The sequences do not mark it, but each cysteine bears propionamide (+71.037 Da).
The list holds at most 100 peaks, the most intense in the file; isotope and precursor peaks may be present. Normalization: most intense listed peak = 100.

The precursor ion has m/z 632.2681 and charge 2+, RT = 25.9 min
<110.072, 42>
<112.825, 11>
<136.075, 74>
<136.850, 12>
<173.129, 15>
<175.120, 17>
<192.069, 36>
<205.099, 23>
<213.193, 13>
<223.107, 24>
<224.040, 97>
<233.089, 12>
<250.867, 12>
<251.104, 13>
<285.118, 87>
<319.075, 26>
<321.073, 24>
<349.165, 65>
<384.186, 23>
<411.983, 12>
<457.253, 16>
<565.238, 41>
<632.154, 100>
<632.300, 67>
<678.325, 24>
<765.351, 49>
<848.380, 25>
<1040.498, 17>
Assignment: YSTM[+15.9949]SITDCR
Reliability: secure, 99%
Mods: oxidation on M4 | Molecular formula: C50H82N14O20S2 | Matched intensity: 33% | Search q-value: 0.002 | Source protein: Ribonuclease pancreatic (RNASE1, P61823) | Protein positions: 102-111 | Protein's organism: Bos taurus
Identified fragments: 136.075 = Y immonium, 175.120 = y1, 223.107 = a2, 233.089 = b2-H2O, 251.104 = b2, 349.165 = y2, 565.238 = y4, 678.325 = y5, 765.351 = y6

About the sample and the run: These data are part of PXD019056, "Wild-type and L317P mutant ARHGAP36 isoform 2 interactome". Source species: Mus musculus. Proteins were proteolysed with trypsin.